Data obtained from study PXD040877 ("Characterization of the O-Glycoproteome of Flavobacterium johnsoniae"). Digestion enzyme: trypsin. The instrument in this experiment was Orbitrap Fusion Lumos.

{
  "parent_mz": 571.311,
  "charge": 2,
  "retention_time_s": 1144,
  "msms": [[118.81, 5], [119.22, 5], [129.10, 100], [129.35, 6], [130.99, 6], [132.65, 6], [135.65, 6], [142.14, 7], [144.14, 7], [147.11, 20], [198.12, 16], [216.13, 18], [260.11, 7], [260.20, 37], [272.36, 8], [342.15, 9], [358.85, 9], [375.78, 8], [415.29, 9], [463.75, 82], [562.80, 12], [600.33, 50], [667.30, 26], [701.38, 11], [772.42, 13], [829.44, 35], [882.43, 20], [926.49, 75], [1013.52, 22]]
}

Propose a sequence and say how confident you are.
KSPGATPQDIK - 0.99

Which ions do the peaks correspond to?
* 129.10 = y1-H2O
* 147.11 = y1
* 198.12 = b2-H2O
* 216.13 = b2
* 260.20 = y2
* 463.75 = y9++
* 562.80 = prec-NH3++
* 600.33 = y5
* 701.38 = y6
* 772.42 = y7
* 829.44 = y8
* 882.43 = b9
* 926.49 = y9
* 1013.52 = y10

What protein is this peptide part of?
Copper-exporting ATPase (Fjoh_2536, A5FGV9), residues 51 to 61.